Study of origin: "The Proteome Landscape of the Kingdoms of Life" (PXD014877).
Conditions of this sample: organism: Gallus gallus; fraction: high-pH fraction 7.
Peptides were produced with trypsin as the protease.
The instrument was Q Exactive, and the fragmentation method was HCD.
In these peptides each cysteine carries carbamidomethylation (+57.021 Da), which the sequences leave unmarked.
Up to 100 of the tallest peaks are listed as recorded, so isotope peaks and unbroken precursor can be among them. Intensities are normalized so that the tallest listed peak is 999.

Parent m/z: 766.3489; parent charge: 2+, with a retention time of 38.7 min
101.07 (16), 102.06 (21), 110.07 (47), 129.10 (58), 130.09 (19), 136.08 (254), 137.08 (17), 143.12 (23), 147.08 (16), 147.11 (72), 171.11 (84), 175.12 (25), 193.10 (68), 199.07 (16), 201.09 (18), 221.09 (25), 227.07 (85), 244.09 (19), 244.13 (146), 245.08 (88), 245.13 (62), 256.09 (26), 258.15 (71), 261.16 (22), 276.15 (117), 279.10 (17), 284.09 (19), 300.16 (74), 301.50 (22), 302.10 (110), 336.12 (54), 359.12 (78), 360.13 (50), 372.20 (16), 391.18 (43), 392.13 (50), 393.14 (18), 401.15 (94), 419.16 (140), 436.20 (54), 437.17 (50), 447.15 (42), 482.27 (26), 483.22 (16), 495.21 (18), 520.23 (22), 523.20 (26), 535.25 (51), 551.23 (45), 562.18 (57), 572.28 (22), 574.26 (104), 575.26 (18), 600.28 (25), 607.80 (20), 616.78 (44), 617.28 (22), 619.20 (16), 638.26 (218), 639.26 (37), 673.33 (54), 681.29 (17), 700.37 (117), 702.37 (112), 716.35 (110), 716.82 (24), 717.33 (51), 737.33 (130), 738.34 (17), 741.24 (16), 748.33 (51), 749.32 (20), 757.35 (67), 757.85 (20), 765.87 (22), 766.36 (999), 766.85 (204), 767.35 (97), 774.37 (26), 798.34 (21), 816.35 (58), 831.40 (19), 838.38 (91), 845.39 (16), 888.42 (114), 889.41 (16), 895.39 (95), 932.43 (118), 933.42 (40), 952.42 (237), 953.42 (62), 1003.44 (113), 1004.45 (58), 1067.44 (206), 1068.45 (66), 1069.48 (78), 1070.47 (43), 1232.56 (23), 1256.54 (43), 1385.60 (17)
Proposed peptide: VAEYHSEPVEDEK [high, 99%]
Formula: C66H98N16O26
Calculated monoisotopic mass: 1530.6838 Da
Peptide ends: one end was not made by the enzyme
Marked peaks: y1 at 147.11, y2 at 276.15, y3 at 391.18, y4 at 520.23, y6 at 716.35, y7 at 845.39, y8 at 932.43, y9 at 1069.48, y9 2+ at 535.25, y10 at 1232.56, y10 2+ at 616.78, y11 2+ at 681.29, y12 2+ at 716.82, b2 at 171.11, b3 at 300.16, b5 at 600.28, b7 at 816.35, b11 at 1256.54, b12 at 1385.60, y1-H2O at 129.10, y1-NH3 at 130.09, y2-H2O at 258.15, b7-H2O at 798.34, b8-H2O at 895.39, a2 at 143.12, a5 at 572.28, parent-H2O 2+ at 757.35, Imm-E at 102.06, Imm-H at 110.07, Imm-Y at 136.08, Imm-Y isotope at 137.08, y10 2+ isotope at 617.28, parent-H2O 2+ isotope at 757.85, y8 isotope at 933.42